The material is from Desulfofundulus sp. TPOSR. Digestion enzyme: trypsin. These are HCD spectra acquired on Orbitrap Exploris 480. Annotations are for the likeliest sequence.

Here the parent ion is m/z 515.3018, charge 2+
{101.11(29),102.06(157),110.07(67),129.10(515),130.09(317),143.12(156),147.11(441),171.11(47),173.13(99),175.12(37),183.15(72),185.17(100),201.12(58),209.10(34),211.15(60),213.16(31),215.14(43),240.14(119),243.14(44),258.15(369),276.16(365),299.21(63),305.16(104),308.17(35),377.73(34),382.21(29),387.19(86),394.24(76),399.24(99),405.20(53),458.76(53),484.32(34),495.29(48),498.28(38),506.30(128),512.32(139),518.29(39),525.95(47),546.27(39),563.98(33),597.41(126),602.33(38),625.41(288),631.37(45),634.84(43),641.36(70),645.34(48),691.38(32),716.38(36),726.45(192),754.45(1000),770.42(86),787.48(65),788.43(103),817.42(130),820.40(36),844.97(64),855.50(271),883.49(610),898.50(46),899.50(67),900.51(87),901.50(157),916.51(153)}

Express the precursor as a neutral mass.
Neutral mass: 1028.589 Da; formula: (m/z − 1.00728) × 2.

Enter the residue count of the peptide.
Residue count: 8.

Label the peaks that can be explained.
147.11 y1, 276.16 y2, 405.20 y3, 518.29 y4, 631.37 y5, 787.48 y6, 394.24 y6 2+, 916.51 y7, 458.76 y7 2+, 243.14 b2, 399.24 b3, 512.32 b4, 625.41 b5, 754.45 b6, 377.73 b6 2+, 883.49 b7, 129.10 y1-H2O, 130.09 y1-NH3, 258.15 y2-H2O, 387.19 y3-H2O, 898.50 y7-H2O, 382.21 b3-NH3, 495.29 b4-NH3, 215.14 a2, 484.32 a4, 597.41 a5, 726.45 a6, 855.50 a7, 506.30 prec-H2O 2+, 101.11 imm(K), 102.06 imm(E)

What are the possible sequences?
1. IERLIEEK - very high